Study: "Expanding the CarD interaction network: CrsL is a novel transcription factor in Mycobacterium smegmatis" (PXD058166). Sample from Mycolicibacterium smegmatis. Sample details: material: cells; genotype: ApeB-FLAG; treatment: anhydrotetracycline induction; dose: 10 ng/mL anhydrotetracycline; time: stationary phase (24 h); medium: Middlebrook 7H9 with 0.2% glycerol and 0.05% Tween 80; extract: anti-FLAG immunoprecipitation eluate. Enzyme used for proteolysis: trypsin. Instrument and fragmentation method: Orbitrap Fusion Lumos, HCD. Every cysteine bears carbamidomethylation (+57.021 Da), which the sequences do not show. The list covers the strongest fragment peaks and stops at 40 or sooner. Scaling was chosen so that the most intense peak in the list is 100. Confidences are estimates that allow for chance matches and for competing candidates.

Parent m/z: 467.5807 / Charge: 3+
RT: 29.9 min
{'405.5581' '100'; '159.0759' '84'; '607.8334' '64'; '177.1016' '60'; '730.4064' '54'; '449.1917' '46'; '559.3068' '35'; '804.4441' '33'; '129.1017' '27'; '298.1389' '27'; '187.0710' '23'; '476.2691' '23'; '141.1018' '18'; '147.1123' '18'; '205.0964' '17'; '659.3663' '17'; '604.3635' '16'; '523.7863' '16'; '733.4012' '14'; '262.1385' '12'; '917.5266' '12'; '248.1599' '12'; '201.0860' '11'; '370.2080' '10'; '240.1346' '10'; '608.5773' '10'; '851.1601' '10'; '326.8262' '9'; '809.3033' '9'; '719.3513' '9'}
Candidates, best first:
- DAPAEIAEKDLTK	99%
Modified residues: none | Elemental formula: C60H101N15O23 | Monoisotopic mass: 1399.7195 Da | Error: +0.6 ppm | Share of listed intensity explained: 65% | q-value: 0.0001 | Species: Mycolicibacterium smegmatis
Peaks accounted for: 147.11 is y1 +K; 248.16 is y2 +T; 476.27 is y4 +DL; 604.36 is y5 +K; 733.40 is y6 +E; 804.44 is y7 +A; 917.53 is y8 +I; 523.79 is y9^2 +E; 559.31 is y10^2 +A; 607.83 is y11^2 +P; 405.56 is y11^3; 187.07 is b2 +DA; 129.10 is y1-H2O; 159.08 is a2; 201.09 is AE internal; 240.13 is APA internal; 298.14 is PAE internal